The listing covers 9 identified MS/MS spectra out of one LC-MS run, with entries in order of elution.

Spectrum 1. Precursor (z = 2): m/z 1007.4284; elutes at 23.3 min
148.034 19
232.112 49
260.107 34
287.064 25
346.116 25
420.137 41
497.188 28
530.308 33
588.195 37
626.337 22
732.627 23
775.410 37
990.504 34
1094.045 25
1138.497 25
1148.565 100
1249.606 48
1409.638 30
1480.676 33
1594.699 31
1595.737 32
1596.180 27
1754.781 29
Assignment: C(+57.02)VC(+57.02)NAC(+57.02)TGTGSATGSGGIQR
Match probability: 90%
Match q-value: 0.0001
Protein match: DnaJ C terminal region domain-containing protein (TGGT1_207760, S7VY71)
Peak identities: 530.31 (y5), 775.41 (y8), 990.50 (y11), 1148.57 (y13), 1249.61 (y14), 1409.64 (y15), 1480.68 (y16), 1594.70 (y17), 1754.78 (y18), 260.11 (b2), 420.14 (b3), 588.20 (b5-NH3), 232.11 (a2), 346.12 (internal C(+57.02)NA)

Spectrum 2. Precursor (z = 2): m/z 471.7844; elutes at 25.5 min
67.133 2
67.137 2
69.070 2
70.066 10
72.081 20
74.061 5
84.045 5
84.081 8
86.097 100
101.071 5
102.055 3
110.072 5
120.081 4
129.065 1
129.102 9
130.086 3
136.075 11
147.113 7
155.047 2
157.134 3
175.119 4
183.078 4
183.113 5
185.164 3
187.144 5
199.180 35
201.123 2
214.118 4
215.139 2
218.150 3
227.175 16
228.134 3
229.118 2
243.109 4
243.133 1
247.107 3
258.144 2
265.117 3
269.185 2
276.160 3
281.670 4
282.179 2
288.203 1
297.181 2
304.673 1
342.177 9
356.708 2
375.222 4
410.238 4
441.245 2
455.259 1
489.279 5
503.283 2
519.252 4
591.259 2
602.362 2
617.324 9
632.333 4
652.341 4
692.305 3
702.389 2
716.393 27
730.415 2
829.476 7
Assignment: ILVNQVEK
Match probability: 99%
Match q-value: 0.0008
Protein match: Inner membrane complex protein IMC2A (TGGT1_228170, S7UX86)
Peak identities: 147.11 (y1), 375.22 (y3), 503.28 (y4), 617.32 (y5), 716.39 (y6), 829.48 (y7), 227.18 (b2), 129.10 (y1-H2O), 130.09 (y1-NH3), 258.14 (y2-H2O), 199.18 (a2), 201.12 (internal VE-CO), 214.12 (internal VN), 228.13 (internal QV), 229.12 (internal VE), 243.11 (internal NQ), 342.18 (internal VNQ), 441.25 (internal VNQV), 455.26 (internal LVNQ), 72.08 (imm V), 84.05 (imm E-H2O), 84.08 (imm K-NH3), 86.10 (imm L/I), 101.07 (imm Q), 102.06 (imm E)

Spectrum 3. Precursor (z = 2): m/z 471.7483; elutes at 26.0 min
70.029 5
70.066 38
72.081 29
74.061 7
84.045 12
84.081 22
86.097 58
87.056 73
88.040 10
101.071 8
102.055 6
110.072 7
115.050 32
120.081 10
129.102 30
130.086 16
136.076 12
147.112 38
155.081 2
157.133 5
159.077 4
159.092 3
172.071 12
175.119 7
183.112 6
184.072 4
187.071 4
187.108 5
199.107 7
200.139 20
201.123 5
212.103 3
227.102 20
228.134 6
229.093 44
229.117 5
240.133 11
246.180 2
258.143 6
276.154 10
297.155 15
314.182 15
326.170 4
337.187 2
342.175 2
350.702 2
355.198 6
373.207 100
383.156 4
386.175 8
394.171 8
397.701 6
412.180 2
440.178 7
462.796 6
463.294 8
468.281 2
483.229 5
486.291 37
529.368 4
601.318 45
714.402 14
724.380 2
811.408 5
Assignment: GGNIDLPEK
Match probability: 99%
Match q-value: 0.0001
Protein match: Micronemal protein 1 (MIC1, O00834)
Peak identities: 147.11 (y1), 276.15 (y2), 373.21 (y3), 486.29 (y4), 601.32 (y5), 714.40 (y6), 115.05 (b2), 229.09 (b3), 342.18 (b4), 129.10 (y1-H2O), 130.09 (y1-NH3), 258.14 (y2-H2O), 355.20 (y3-H2O), 468.28 (y4-H2O), 440.18 (b5-NH3), 87.06 (a2), 314.18 (a4), 172.07 (internal GN), 199.11 (internal PE-CO), 200.14 (internal NI-CO), 201.12 (internal ID-CO), 227.10 (internal PE), 228.13 (internal NI), 229.12 (internal ID), 326.17 (internal DLP), 70.07 (imm P), 84.05 (imm E-H2O), 84.08 (imm K-NH3), 86.10 (imm L/I), 88.04 (imm D), 102.06 (imm E)

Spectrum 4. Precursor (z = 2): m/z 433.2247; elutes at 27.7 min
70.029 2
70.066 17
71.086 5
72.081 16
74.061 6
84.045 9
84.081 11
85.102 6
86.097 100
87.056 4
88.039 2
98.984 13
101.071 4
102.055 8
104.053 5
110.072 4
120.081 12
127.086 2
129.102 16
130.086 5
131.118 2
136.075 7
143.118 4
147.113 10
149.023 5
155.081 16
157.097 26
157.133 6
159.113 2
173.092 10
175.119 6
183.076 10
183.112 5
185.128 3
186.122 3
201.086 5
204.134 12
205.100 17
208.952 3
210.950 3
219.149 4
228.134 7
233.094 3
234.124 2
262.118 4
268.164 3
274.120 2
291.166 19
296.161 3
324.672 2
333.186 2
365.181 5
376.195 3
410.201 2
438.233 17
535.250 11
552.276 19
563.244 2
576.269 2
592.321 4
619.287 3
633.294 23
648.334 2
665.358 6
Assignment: EALNFSGK
Match probability: 99%
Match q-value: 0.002
Protein match: Cleft lip and palate transmembrane protein 1 (Clptm1) protein (TGGT1_299110, S7UMP9)
Peak identities: 147.11 (y1), 204.13 (y2), 291.17 (y3), 438.23 (y4), 552.28 (y5), 665.36 (y6), 333.19 (y6^2+), 201.09 (b2), 129.10 (y1-H2O), 130.09 (y1-NH3), 186.12 (y2-H2O), 535.25 (y5-NH3), 648.33 (y6-NH3), 324.67 (y6-NH3^2+), 183.08 (b2-H2O), 296.16 (b3-H2O), 410.20 (b4-H2O), 102.06 (a1), 173.09 (a2), 157.13 (internal AL-CO), 185.13 (internal AL), 228.13 (internal LN), 234.12 (internal NF-CO), 262.12 (internal NF), 84.05 (imm E-H2O), 84.08 (imm K-NH3), 86.10 (imm L/I), 87.06 (imm N), 120.08 (imm F)

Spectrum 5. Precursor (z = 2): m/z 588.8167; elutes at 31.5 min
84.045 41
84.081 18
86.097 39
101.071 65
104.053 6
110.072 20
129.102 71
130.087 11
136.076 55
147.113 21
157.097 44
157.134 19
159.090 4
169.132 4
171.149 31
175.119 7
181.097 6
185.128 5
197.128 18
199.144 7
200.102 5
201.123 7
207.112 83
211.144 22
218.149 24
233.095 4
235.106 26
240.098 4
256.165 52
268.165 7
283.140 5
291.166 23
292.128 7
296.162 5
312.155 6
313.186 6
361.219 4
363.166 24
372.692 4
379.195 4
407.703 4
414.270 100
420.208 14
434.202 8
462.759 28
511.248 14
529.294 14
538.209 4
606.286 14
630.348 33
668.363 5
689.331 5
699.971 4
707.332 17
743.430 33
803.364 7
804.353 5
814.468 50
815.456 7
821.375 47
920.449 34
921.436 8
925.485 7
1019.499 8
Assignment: AYQALTDPVAK
Match probability: 99%
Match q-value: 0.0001
Protein match: DnaJ family Sec63 protein (TGGT1_260630, A0A125YNT8)
Peak identities: 147.11 (y1), 218.15 (y2), 414.27 (y4), 529.29 (y5), 630.35 (y6), 743.43 (y7), 814.47 (y8), 235.11 (b2), 363.17 (b3), 434.20 (b4), 129.10 (y1-H2O), 130.09 (y1-NH3), 201.12 (y2-NH3), 462.76 (y9-H2O^2+), 207.11 (a2), 157.13 (internal AL-CO), 169.13 (internal PV-CO), 185.13 (internal AL), 197.13 (internal PV), 200.10 (internal QA), 268.17 (internal PVA), 292.13 (internal YQ), 312.16 (internal DPV), 313.19 (internal QAL), 84.05 (imm Q-NH3), 84.08 (imm K-NH3), 86.10 (imm L/I), 101.07 (imm Q), 136.08 (imm Y)

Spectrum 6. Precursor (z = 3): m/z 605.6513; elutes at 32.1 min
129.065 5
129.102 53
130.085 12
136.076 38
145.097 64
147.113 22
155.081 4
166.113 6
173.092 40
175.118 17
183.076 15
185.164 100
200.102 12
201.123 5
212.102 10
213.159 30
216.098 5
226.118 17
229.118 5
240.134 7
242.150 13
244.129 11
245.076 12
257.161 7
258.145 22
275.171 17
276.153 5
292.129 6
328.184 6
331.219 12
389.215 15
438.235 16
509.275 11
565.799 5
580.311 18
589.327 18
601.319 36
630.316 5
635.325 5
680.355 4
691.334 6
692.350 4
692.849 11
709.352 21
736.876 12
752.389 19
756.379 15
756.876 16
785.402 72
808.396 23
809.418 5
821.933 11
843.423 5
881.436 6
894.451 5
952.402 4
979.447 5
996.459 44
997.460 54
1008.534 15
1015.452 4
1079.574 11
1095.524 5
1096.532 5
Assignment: TALQQGHASLVEAAYQK
Match probability: 99%
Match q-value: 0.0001
Protein match: Putative coatomer protein complex, subunit alpha (TGGT1_240650, A0A125YGM0)
Peak identities: 147.11 (y1), 275.17 (y2), 438.24 (y3), 509.28 (y4), 580.31 (y5), 709.35 (y6), 1008.53 (y9), 1079.57 (y10), 821.93 (y15^2+), 173.09 (b2), 894.45 (b9), 129.10 (y1-H2O), 130.09 (y1-NH3), 257.16 (y2-H2O), 258.15 (y2-NH3), 691.33 (y6-H2O), 692.35 (y13-H2O^2+), 692.85 (y13-NH3^2+), 756.38 (y14-H2O^2+), 756.88 (y14-NH3^2+), 155.08 (b2-H2O), 680.36 (b14-H2O^2+), 145.10 (a2), 136.08 (imm Y)

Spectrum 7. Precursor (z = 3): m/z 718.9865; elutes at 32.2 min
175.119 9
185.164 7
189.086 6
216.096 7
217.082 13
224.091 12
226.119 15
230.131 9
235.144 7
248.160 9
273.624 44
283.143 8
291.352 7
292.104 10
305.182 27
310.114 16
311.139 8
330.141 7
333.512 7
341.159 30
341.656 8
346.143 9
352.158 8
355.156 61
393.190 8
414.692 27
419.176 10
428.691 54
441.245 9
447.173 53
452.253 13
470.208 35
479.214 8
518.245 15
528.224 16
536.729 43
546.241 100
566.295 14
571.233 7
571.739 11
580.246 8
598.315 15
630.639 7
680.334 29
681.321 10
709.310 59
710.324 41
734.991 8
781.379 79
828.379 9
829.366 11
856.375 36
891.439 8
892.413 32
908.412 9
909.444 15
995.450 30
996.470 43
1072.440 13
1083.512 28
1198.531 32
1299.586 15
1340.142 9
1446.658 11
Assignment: HGDHVYFTDSSQTNNFGTK
Match probability: 99%
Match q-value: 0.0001
Protein match: Strictosidine synthase subfamily protein (TGGT1_289580, S7UPV6)
Peak identities: 248.16 (y2), 305.18 (y3), 452.25 (y4), 566.30 (y5), 680.33 (y6), 781.38 (y7), 909.44 (y8), 996.47 (y9), 1083.51 (y10), 1198.53 (y11), 1299.59 (y12), 1446.66 (y13), 310.11 (b3), 447.17 (b4), 224.09 (b4^2+), 546.24 (b5), 273.62 (b5^2+), 709.31 (b6), 355.16 (b6^2+), 856.38 (b7), 428.69 (b7^2+), 479.21 (b8^2+), 1072.44 (b9), 536.73 (b9^2+), 580.25 (b10^2+), 891.44 (y8-H2O), 892.41 (y8-NH3), 292.10 (b3-H2O), 528.22 (b5-H2O), 470.21 (b8-H2O^2+), 571.23 (b10-H2O^2+), 419.18 (a4), 518.25 (a5), 828.38 (a7), 189.09 (internal TD-CO), 216.10 (internal SQ), 217.08 (internal TD), 283.14 (internal YF-CO), 311.14 (internal YF), 330.14 (internal TNN)

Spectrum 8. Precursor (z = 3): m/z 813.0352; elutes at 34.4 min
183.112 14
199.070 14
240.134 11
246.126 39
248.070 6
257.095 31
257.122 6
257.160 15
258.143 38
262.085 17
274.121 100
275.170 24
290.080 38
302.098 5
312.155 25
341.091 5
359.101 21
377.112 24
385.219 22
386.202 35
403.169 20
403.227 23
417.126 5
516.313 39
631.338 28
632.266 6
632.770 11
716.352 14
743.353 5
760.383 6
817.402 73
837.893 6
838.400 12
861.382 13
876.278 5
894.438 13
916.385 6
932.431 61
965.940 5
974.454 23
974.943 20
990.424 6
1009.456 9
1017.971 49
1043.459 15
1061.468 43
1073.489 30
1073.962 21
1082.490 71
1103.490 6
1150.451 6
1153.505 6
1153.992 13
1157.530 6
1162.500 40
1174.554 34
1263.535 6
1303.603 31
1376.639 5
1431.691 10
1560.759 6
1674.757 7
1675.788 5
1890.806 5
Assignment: IC(+57.02)ESC(+57.02)LNEKELEDGEDIQQK
Match probability: 99%
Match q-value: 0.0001
Protein match: Alanine--tRNA ligase (TGGT1_219540, S7WHV1)
Peak identities: 275.17 (y2), 403.23 (y3), 516.31 (y4), 631.34 (y5), 760.38 (y6), 817.40 (y7), 932.43 (y8), 1061.47 (y9), 1174.55 (y10), 1303.60 (y11), 1431.69 (y12), 716.35 (y12^2+), 1560.76 (y13), 1674.76 (y14), 837.89 (y14^2+), 894.44 (y15^2+), 974.45 (y16^2+), 1017.97 (y17^2+), 1082.49 (y18^2+), 1162.50 (y19^2+), 274.12 (b2), 403.17 (b3), 1263.54 (b10), 632.27 (b10^2+), 1376.64 (b11), 257.16 (y2-H2O), 258.14 (y2-NH3), 385.22 (y3-H2O), 386.20 (y3-NH3), 743.35 (y6-NH3), 1043.46 (y9-H2O), 1157.53 (y10-NH3), 965.94 (y16-NH3^2+), 1009.46 (y17-NH3^2+), 1073.49 (y18-H2O^2+), 1073.96 (y18-NH3^2+), 1153.51 (y19-H2O^2+), 1153.99 (y19-NH3^2+), 246.13 (a2), 248.07 (internal SC(+57.02)), 262.09 (internal C(+57.02)E-CO), 290.08 (internal C(+57.02)E), 302.10 (internal EDG), 359.10 (internal C(+57.02)ES-H2O), 377.11 (internal C(+57.02)ES), 417.13 (internal DGED), 838.40 (y14^2+ isotope)

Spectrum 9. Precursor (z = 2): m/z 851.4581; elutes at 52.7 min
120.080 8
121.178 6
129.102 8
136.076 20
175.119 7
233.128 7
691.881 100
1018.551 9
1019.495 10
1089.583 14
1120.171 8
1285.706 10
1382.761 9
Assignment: GVYPPVAGGPVYWALR
Match probability: 90%
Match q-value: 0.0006
Protein match: Membrane protein (TGGT1_242840, A0A125YNN8)
Peak identities: 175.12 (y1), 1018.55 (y9), 1089.58 (y10), 1285.71 (y12), 1382.76 (y13), 691.88 (y13^2+), 129.10 (a2), 136.08 (imm Y)

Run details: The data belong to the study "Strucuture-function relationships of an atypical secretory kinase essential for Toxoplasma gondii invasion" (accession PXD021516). Taxon: Toxoplasma gondii GT1. Toxoplasma gondii tachyzoites with the rhoptry kinase RON13 knocked down were compared with parental parasites. RON4 was immunoprecipitated and analysed by mass spectrometry to study the RON complex. The study aims to show how RON13 affects phosphorylation and invasion. RON4 immunoprecipitate run into SDS-PAGE gel, in-gel trypsin digestion, nanoLC (Easy nLC 1000, C18) on Q Exactive Plus Orbitrap. The proteins were cleaved with trypsin. Instrument = Q Exactive Plus.